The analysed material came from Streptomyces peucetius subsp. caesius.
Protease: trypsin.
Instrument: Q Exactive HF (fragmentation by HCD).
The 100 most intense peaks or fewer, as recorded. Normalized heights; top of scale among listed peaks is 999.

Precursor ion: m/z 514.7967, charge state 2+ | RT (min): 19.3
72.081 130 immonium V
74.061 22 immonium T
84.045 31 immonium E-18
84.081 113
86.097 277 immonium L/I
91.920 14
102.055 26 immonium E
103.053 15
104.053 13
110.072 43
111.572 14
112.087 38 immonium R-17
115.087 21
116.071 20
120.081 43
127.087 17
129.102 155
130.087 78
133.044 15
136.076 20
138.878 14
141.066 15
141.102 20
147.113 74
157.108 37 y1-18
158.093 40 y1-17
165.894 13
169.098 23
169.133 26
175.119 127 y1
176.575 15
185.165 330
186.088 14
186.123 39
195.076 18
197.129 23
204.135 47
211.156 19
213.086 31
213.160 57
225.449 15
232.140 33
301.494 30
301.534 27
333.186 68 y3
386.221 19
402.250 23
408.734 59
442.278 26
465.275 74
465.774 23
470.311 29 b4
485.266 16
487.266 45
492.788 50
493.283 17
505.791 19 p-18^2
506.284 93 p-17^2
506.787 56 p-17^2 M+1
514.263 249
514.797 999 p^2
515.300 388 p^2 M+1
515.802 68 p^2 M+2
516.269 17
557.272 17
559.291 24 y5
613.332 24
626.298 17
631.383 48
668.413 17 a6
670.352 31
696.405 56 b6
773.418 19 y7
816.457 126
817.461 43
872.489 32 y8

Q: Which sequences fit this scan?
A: RVITPEGTR (confidence 0.99)

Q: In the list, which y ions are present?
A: y1, y3, y5, y7 and y8.